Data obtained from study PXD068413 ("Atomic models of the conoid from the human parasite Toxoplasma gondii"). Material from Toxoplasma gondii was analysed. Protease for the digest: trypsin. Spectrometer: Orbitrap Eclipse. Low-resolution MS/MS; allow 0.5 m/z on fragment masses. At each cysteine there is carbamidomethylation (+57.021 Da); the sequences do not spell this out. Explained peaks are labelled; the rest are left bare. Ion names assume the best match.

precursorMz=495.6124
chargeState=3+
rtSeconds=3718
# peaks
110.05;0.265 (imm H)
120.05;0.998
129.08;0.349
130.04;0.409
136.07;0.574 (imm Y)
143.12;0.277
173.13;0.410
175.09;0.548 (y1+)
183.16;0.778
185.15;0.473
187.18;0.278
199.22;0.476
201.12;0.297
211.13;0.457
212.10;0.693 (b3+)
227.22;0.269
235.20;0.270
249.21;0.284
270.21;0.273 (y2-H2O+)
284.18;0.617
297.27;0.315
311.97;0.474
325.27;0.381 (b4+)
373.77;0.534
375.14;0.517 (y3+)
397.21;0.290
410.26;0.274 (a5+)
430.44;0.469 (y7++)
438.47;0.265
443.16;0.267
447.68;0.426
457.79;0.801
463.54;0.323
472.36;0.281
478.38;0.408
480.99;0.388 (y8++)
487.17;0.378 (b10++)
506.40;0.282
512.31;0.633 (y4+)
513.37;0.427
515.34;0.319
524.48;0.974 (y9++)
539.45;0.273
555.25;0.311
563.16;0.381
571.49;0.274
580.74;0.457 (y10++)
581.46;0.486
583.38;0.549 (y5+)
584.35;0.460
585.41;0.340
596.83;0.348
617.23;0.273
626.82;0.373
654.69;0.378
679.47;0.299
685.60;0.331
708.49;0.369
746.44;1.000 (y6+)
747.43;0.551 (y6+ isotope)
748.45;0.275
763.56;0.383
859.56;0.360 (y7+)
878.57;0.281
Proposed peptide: GGPLLSTIYAHSLR
Match confidence: 0.99
Other contenders: -
Modifications: none
Monoisotopic mass: 1483.8147 Da
Precursor error: +0.4 ppm
Share of listed intensity explained: 34%
Backbone bonds with an ion: 10 of 13
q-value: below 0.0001
Taxon: Toxoplasma gondii
Measured neutral mass: 1483.815 Da
Order taken from the database: G1-P3, S12-L13